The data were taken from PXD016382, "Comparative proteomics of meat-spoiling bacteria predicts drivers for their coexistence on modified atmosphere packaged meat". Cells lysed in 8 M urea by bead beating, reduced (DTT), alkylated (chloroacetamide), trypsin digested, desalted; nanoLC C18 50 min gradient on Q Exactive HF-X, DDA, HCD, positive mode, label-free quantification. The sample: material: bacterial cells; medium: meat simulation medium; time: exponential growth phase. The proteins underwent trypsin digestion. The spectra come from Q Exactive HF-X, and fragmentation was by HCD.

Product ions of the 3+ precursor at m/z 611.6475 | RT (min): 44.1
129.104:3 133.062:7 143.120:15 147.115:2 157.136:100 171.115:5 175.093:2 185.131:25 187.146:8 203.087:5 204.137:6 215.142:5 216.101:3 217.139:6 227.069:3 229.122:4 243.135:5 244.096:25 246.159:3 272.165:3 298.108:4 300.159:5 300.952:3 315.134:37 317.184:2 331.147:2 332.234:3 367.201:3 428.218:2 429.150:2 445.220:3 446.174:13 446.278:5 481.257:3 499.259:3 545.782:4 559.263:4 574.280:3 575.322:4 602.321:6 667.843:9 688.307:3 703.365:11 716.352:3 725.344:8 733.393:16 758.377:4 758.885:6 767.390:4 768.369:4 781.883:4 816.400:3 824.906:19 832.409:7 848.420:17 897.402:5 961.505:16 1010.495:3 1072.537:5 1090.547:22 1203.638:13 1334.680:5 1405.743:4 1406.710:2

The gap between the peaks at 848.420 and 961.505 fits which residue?
Observed difference: 113.085. Matching residue: leucine or isoleucine (L/I). Residue mass: 113.084.

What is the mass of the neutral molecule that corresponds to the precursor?
M = (m/z − 1.00728) × 3 = 1831.921 Da.

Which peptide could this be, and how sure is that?
AIDQAMIELDGTENKGK 0.99

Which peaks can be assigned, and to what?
{"157.136": "a2", "315.134": "int DQA", "185.131": "b2", "244.096": "int DQ", "1090.547": "y10", "824.906": "y15^2", "848.420": "y8", "733.393": "y7", "961.505": "y9", "446.174": "int DQAM", "1203.638": "y11", "703.365": "y13^2", "667.843": "y12^2", "758.885": "y14-NH3^2", "602.321": "y11^2", "204.137": "y2", "243.135": "int IE", "215.142": "int IE-CO", "203.087": "int AM", "1334.680": "y12", "300.159": "b3", "1072.537": "y10-H2O", "446.278": "y4", "767.390": "y14^2", "229.122": "int ID", "545.782": "y10^2", "575.322": "y5", "129.104": "y1-H2O", "499.259": "b5", "481.257": "y9^2", "332.234": "y3", "272.165": "a3", "367.201": "y7^2", "445.220": "int AMIE", "216.101": "int DQ-CO", "816.400": "y15-NH3^2", "428.218": "b4", "175.093": "int AM-CO", "147.115": "y1", "331.147": "int QAM"}

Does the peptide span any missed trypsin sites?
Total missed: 1 (after K15).

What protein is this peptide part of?
Enolase (eno, A0AB35G0D6, Leuconostoc gelidum), residues 90 to 106 (shared; other genes: 1).

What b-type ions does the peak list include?
b2, b3, b4 and b5.